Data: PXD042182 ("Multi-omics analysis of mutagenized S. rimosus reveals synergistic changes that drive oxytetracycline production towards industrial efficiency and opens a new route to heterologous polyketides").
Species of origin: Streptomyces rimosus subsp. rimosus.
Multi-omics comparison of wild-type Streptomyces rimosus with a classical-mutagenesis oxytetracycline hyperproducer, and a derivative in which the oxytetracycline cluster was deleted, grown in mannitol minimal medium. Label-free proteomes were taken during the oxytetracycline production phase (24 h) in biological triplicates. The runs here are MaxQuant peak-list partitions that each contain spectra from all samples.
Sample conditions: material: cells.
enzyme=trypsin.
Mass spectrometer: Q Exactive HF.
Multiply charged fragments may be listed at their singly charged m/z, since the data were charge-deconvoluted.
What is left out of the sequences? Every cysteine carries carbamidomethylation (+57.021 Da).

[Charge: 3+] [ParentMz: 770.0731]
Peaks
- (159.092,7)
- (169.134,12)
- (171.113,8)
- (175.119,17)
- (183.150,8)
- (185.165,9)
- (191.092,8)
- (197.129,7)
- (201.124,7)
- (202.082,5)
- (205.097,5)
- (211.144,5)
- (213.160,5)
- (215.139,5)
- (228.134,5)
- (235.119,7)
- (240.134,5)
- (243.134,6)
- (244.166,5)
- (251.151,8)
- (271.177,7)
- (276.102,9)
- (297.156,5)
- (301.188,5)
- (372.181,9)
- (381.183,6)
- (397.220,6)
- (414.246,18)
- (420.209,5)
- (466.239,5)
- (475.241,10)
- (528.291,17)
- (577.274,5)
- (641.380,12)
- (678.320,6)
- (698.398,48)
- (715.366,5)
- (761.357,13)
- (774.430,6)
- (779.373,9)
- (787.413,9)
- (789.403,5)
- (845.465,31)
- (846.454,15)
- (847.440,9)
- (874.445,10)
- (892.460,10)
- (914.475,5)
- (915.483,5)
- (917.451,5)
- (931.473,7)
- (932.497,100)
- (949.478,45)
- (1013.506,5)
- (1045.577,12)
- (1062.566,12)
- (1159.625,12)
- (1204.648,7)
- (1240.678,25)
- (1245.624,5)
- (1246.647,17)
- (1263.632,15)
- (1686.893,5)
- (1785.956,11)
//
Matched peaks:
- y1+, 175.119
- y4+, 414.246
- y5+, 528.291
- y6+, 641.380
- y7+, 698.398
- y8+, 845.465
- y9+, 932.497
- y10+, 1045.577
- y11+, 1159.625
- y12+, 1246.647
- b2+, 235.119
- b5+, 577.274
- b6+, 678.320
- b7+, 779.373
- b8+, 892.460
- b9+, 949.478
- b9++, 475.241
- b10+, 1062.566
- b12+, 1263.632
- y4-NH3+, 397.220
- y9-H2O+, 914.475
- y9-NH3+, 915.483
- b7-H2O+, 761.357
- b7-H2O++, 381.183
- b8-H2O+, 874.445
- b9-H2O+, 931.473
- b9-H2O++, 466.239
- b12-H2O+, 1245.624
- LG internal, 171.113
- TL-H2O internal, 197.129
- LS internal, 201.124
- SN internal, 202.082
- FG internal, 205.097
- TL internal, 215.139
- VQ internal, 228.134
- PAA internal, 240.134
Interpretation: HPDVQTTLGLSNISFGLNPAAR
ID confidence: high, 99%
PTMs: none | Molecular formula: C101H162N30O32 | Calculated mass: 2307.1971 Da | Error: +0.1 ppm | Share of listed intensity explained: 70% | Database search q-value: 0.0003 | Source protein: Methionine synthase (metH, A0ABY3Z9Q1) | Position in protein: 545-566 | Residues whose order the peaks leave open: H1-P2, D3-Q5, P19-A21